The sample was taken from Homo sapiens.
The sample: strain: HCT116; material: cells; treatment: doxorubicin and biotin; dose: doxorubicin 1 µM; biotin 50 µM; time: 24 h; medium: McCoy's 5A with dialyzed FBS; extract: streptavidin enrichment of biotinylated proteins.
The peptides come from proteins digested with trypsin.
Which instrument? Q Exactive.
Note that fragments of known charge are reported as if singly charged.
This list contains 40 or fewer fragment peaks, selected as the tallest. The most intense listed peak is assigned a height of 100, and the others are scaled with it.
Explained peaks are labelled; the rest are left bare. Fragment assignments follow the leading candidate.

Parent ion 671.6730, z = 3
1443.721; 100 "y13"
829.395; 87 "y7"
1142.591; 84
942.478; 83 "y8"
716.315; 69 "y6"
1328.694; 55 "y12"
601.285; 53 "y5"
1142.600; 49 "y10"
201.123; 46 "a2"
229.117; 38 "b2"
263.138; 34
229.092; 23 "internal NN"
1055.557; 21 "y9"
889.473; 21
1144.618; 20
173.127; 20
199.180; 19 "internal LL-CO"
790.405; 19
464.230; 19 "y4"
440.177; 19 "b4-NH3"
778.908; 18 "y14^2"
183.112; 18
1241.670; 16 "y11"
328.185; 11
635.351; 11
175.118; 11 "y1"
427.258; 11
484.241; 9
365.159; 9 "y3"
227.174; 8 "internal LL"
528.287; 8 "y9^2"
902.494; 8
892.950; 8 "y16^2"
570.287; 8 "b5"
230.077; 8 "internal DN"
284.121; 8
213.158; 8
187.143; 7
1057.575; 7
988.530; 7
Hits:
#1 LDNNLDSVSLLIDHVCSR 99%
Mods: none
Intensity explained: 72%
From protein: WD repeat-containing protein 26 (WDR26, Q9H7D7)
Residues: 323-340